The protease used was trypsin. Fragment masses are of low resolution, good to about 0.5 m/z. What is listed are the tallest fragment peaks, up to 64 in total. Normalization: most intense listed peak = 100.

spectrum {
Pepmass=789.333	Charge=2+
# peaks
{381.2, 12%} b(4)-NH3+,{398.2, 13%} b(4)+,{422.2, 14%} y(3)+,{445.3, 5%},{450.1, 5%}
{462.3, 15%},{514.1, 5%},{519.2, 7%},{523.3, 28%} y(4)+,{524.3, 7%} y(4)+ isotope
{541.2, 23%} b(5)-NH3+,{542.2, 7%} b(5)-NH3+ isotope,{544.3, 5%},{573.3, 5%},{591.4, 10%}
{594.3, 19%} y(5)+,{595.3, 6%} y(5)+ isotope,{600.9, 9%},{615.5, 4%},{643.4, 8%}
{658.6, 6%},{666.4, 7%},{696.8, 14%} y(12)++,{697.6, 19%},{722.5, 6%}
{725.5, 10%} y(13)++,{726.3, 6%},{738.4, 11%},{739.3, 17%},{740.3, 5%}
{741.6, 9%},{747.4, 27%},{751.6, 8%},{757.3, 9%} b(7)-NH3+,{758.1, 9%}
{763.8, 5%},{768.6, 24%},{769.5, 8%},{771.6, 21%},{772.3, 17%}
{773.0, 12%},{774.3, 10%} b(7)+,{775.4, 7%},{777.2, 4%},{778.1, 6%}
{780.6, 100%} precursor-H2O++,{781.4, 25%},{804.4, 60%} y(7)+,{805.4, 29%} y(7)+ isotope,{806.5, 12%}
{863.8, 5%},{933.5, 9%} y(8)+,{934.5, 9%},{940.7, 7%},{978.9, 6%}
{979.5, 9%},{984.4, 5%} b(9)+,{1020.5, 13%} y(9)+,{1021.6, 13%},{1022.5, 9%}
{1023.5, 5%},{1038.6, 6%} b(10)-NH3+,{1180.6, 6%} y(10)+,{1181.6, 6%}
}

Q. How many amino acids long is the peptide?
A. It contains 14 residues.

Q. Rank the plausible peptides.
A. QGPDC(+57.02)SEPLATSC(+57.02)R
Confidence: 0.99

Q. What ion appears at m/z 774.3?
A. The signal at m/z 774.3 corresponds to b(7)+, namely the first 7 residues (QGPDCSE), charge 1+.